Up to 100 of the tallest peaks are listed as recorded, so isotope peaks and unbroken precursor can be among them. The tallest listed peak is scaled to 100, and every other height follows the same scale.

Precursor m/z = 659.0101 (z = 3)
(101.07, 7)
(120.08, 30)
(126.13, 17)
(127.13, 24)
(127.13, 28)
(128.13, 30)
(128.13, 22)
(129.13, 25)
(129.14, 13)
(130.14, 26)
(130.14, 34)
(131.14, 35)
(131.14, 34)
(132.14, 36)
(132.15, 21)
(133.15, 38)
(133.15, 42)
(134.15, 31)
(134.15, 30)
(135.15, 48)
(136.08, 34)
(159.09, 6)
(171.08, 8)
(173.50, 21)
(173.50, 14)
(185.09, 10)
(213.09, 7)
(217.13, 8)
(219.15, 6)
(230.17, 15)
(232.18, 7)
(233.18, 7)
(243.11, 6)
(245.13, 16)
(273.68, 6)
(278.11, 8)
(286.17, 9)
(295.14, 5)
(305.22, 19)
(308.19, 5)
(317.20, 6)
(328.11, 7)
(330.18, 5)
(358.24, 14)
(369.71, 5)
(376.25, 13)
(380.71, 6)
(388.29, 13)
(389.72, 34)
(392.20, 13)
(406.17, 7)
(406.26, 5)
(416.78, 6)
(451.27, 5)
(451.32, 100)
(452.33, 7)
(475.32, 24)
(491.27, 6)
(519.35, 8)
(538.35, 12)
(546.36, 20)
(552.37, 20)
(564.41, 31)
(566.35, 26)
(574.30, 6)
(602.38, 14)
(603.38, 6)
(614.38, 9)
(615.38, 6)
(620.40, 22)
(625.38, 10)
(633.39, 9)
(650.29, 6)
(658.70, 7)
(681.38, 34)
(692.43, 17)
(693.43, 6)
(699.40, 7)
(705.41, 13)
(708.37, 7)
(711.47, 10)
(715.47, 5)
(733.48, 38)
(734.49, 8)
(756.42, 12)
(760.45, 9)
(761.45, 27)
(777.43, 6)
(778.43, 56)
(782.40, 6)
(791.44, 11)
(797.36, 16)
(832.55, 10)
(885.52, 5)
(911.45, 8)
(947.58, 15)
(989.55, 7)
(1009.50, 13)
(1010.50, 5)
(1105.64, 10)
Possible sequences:
1) YNQPFFVTSLPDDK[+304.2071] - 0.99
Molecular formula: C86[13C]7H136N18[15N]2O27 | Theoretical neutral mass: 1974.0059 Da | Mass error: +1.3 ppm | Intensity explained: 58% | Backbone bonds with an ion: 8 of 13 | Source protein: Tripeptidyl-peptidase 2 (Tpp2, Q64514)
Assigned peaks: 101.07: imm(Q) | 120.08: imm(F) | 126.13: reporter | 127.13: reporter | 127.13: reporter | 128.13: reporter | 128.13: reporter | 129.13: reporter | 129.14: reporter | 130.14: reporter | 130.14: reporter | 131.14: reporter | 131.14: reporter | 132.14: reporter | 132.15: reporter | 133.15: reporter | 133.15: reporter | 134.15: reporter | 134.15: reporter | 135.15: reporter | 136.08: imm(Y) | 278.11: b2 | 305.22: tag ion | 328.11: int PDD | 380.71: y4-H2O^2 | 389.72: y4^2 | 392.20: int PFF | 406.17: b3 | 451.32: y1 | 452.33: y1 M+1 | 491.27: int PFFV | 566.35: y2 | 650.29: b5 | 681.38: y3 | 778.43: y4 | 797.36: b6

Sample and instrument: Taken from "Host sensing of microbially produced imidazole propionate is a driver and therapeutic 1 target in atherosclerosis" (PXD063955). Species sampled: Mus musculus. The digestion used trypsin. Tandem mass spectra were obtained on Orbitrap Fusion by means of HCD fragmentation.